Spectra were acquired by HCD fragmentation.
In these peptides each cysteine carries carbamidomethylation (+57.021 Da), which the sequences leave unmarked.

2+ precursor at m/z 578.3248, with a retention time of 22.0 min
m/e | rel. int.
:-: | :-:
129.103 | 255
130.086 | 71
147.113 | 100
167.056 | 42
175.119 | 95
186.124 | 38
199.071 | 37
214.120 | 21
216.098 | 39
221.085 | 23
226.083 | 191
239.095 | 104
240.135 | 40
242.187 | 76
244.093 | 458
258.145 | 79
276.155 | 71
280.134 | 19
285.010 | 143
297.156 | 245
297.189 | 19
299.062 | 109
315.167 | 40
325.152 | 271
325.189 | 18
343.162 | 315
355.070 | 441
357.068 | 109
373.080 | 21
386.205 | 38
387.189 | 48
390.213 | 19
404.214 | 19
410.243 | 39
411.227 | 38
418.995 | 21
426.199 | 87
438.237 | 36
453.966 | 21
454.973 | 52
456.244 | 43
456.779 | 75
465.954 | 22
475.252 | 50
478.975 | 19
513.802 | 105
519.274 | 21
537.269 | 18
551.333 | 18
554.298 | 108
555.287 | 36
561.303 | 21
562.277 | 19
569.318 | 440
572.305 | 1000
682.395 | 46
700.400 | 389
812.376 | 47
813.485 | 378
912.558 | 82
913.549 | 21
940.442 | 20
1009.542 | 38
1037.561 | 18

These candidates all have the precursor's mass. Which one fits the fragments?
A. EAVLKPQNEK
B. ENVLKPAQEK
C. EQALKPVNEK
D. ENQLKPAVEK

The answer is B. How many b and y ions does each candidate match? 4 for A, 14 for B, 4 for C and 7 for D.

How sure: 99%
Fragment assignments: {"y1-H2O": 129.103, "y1-NH3": 130.086, "y1": 147.113, "int NV-CO": 186.124, "int NV": 214.120, "a2": 216.098, "b2-H2O": 226.083, "int LK": 242.187, "b2": 244.093, "y2-H2O": 258.145, "y2": 276.155, "int PAQ": 297.156, "a3": 315.167, "b3-H2O": 325.152, "b3": 343.162, "y3-H2O": 386.205, "y3-NH3": 387.189, "y3": 404.214, "int PAQE": 426.199, "b4-H2O": 438.237, "b4": 456.244, "y8^2": 456.779, "y4": 475.252, "y9^2": 513.802, "y5-H2O": 554.298, "prec-H2O^2": 569.318, "y5": 572.305, "y6-H2O": 682.395, "y6": 700.400, "y7": 813.485, "y8": 912.558, "b9": 1009.542}